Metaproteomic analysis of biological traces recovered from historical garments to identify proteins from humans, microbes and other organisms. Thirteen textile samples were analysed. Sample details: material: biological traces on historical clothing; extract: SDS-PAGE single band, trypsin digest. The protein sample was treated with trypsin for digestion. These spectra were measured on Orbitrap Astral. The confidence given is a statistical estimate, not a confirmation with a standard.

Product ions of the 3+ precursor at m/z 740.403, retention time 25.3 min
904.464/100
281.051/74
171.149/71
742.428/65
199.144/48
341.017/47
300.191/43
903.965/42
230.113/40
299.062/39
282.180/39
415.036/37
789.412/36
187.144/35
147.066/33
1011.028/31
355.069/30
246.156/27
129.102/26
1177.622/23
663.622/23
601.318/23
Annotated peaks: 171.15 is a2; 199.14 is b2; 300.19 is b3; 903.97 is y16²⁺; 282.18 is b3-H2O; 789.41 is y14²⁺; 1011.03 is y18²⁺; 129.10 is y1-H2O; 1177.62 is y10
Proposed peptide: VVTITQATEVGSVYRPEELK (prob. 55%); VVTITQATEVGTVYRPDELK (prob. 20%); VVTLTQATEVGTVYRPDELK (prob. 20%)
Neutral mass: 2218.187 Da